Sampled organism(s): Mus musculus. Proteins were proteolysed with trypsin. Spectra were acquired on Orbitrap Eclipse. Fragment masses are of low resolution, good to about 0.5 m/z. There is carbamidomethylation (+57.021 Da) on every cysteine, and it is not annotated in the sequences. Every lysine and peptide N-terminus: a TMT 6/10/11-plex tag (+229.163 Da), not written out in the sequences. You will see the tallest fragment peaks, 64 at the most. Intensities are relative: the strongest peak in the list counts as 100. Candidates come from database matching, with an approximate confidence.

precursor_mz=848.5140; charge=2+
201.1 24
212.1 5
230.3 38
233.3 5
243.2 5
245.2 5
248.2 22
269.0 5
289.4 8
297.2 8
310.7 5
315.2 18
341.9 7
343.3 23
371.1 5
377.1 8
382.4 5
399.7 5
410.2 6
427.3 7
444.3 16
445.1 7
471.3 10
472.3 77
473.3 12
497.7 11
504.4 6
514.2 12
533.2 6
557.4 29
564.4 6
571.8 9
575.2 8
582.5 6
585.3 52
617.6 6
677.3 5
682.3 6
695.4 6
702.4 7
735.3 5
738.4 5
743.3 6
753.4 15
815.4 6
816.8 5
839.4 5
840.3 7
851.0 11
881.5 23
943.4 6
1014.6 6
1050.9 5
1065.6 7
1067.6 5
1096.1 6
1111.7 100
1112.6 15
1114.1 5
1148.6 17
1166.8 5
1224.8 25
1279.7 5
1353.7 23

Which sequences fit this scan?
LEIPAQLATLLER
Confidence in the match: firm, 99%

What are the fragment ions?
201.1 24 n/a
212.1 5 n/a
230.3 38 n/a
233.3 5 n/a
243.2 5 n/a
245.2 5 n/a
248.2 22 n/a
269.0 5 n/a
289.4 8 n/a
297.2 8 n/a
310.7 5 n/a
315.2 18 a1
341.9 7 n/a
343.3 23 b1
371.1 5 n/a
377.1 8 n/a
382.4 5 n/a
399.7 5 n/a
410.2 6 n/a
427.3 7 n/a
444.3 16 a2
445.1 7 n/a
471.3 10 n/a
472.3 77 b2 or y8++
473.3 12 n/a
497.7 11 n/a
504.4 6 n/a
514.2 12 n/a
533.2 6 n/a
557.4 29 a3
564.4 6 n/a
571.8 9 n/a
575.2 8 n/a
582.5 6 n/a
585.3 52 b3
617.6 6 n/a
677.3 5 n/a
682.3 6 n/a
695.4 6 n/a
702.4 7 y6
735.3 5 n/a
738.4 5 n/a
743.3 6 n/a
753.4 15 b5
815.4 6 n/a
816.8 5 n/a
839.4 5 n/a
840.3 7 n/a
851.0 11 n/a
881.5 23 b6
943.4 6 n/a
1014.6 6 y9
1050.9 5 n/a
1065.6 7 b8
1067.6 5 n/a
1096.1 6 n/a
1111.7 100 y10
1112.6 15 y10 isotope
1114.1 5 n/a
1148.6 17 b9-H2O
1166.8 5 b9
1224.8 25 y11
1279.7 5 b10
1353.7 23 y12

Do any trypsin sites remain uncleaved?
No site was missed.

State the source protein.
Myosin XVB (Myo15b, I7HPW8), residues 1428 to 1440.

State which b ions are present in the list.
b1, b3, b5, b6, b8, b9 and b10.

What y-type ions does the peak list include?
y6, y9, y10, y11 and y12.